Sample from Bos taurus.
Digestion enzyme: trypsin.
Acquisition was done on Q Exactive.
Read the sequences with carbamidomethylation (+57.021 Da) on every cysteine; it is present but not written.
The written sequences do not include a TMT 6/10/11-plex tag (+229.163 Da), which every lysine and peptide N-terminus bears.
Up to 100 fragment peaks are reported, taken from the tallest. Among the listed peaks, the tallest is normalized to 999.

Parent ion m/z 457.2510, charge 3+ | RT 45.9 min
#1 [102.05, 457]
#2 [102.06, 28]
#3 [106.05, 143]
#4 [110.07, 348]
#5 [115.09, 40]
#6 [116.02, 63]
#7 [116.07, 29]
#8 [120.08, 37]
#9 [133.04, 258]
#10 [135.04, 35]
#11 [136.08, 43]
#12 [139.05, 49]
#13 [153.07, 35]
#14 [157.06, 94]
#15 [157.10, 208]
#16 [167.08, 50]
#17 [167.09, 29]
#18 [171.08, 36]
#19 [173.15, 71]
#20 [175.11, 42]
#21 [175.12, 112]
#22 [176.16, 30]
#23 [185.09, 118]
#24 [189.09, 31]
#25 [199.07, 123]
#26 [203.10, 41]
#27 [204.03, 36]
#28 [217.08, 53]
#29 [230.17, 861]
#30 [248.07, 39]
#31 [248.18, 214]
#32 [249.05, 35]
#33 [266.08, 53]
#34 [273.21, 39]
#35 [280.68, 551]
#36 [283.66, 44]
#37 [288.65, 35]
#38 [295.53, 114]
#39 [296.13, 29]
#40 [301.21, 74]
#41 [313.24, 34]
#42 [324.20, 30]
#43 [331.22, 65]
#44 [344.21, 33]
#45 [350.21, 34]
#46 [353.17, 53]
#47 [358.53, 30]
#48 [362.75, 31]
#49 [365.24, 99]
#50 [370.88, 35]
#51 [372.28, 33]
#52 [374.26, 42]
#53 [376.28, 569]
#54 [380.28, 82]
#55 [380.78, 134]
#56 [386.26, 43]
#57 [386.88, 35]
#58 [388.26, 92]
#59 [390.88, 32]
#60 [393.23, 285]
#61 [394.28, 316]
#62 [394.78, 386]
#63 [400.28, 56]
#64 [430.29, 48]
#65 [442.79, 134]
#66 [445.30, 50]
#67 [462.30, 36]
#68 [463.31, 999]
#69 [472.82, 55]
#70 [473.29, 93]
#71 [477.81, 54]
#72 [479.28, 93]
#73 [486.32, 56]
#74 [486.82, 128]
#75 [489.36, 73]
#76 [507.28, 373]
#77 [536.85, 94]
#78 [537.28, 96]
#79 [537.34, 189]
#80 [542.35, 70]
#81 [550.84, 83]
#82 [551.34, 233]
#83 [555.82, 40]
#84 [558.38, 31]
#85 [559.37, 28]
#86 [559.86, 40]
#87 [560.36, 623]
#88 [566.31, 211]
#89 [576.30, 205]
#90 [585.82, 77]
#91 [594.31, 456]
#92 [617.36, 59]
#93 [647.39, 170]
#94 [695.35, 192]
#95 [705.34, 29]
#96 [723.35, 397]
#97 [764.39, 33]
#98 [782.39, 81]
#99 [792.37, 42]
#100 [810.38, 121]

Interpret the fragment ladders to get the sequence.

For the precursor at m/z 457.2510 in charge state 3+, the neutral mass is 1368.731 Da.

y fragments, read from the C-terminus, starting with one water and one proton (19.018):
y1 376.28: +357.26 = K(+229.16)
y2 463.31: +87.03 = S
y3 560.36: +97.05 = P
y4 647.39: +87.03 = S
Beyond the last y ion, up to the whole peptide (MH+): 722.35 = residues not identified by this step

b series, reading in from the N-terminus, initial value a proton (1.007):
b1 393.23: +392.22 = Y with the terminal +229.16
b2 507.28: +114.05 = N
b3 594.31: +87.03 = S
b4 723.35: +129.04 = E
b5 810.38: +87.03 = S
Interval from the last b ion to the full peptide (MH+ less H2O): 541.35 = residues not identified by this step

We match the spectrum to YNSESPSK, calculated mass 1368.729 Da.

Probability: 0.99
Fragment matches:
- 102.05: immonium E
- 136.08: immonium Y
- 157.10: internal-SP-CO
- 167.08: internal-SP-H2O
- 185.09: internal-SP
- 189.09: internal-SE-CO
- 199.07: internal-SE-H2O
- 217.08: internal-SE
- 230.17: tag ion
- 280.68: y3(2+)
- 324.20: y4(2+)
- 365.24: a1
- 376.28: y1
- 393.23: b1
- 445.30: y2-H2O
- 463.31: y2
- 479.28: a2
- 507.28: b2
- 542.35: y3-H2O
- 560.36: y3
- 566.31: a3
- 576.30: b3-H2O
- 594.31: b3
- 647.39: y4
- 695.35: a4
- 705.34: b4-H2O
- 723.35: b4
- 792.37: b5-H2O
- 810.38: b5